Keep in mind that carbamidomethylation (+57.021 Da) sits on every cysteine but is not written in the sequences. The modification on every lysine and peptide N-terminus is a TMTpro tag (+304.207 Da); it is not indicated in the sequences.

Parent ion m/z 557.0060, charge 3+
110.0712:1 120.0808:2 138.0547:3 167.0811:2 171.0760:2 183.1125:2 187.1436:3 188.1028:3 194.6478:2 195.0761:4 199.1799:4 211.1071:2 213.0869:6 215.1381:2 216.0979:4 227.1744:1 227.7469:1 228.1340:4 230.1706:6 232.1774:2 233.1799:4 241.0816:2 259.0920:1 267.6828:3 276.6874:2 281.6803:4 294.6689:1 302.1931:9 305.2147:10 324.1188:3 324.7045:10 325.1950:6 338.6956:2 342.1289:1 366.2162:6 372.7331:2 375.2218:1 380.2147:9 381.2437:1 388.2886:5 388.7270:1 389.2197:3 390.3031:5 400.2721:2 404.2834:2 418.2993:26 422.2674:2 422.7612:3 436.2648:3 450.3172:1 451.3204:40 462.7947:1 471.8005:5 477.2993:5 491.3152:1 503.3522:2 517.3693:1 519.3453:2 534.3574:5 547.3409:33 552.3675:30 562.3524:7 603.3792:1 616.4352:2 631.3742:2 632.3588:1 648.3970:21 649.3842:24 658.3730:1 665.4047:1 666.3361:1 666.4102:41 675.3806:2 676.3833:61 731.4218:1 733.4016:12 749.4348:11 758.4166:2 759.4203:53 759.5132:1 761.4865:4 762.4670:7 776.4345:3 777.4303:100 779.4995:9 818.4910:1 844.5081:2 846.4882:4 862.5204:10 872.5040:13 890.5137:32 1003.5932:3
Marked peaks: {"451.3204": "y1", "552.3675": "y2", "276.6874": "y2 2+", "666.4102": "y3", "779.4995": "y4", "418.2993": "b1", "547.3409": "b2", "676.3833": "b3", "777.4303": "b4", "890.5137": "b5", "1003.5932": "b6", "534.3574": "y2-H2O", "267.6828": "y2-H2O 2+", "648.3970": "y3-H2O", "649.3842": "y3-NH3", "324.7045": "y3-H2O 2+", "325.1950": "y3-NH3 2+", "761.4865": "y4-H2O", "762.4670": "y4-NH3", "381.2437": "y4-H2O 2+", "658.3730": "b3-H2O", "759.4203": "b4-H2O", "872.5040": "b5-H2O", "390.3031": "a1", "519.3453": "a2", "749.4348": "a4", "862.5204": "a5", "187.1436": "internal-TL-CO", "188.1028": "internal-NT-CO", "199.1799": "internal-LL-CO", "215.1381": "internal-TL", "216.0979": "internal-NT", "227.1744": "internal-LL", "228.1340": "internal-LN", "241.0816": "internal-EE-H2O", "259.0920": "internal-EE", "305.2147": "whole tag"}
Ranking:
* LEETLLNTK: confident, 99%
Calculated mass: 1667.9955 Da; Bonds covered: 8 of 8; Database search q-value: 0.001; Measured neutral mass: 1667.996 Da; Termini: one end was not made by the enzyme; Residues whose order the peaks leave open: none

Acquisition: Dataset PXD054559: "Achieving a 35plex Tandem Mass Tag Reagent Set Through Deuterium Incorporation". The biological material was derived from Homo sapiens. Sample conditions: material: cells. Digestion of the proteins employed trypsin. Acquired with HCD fragmentation.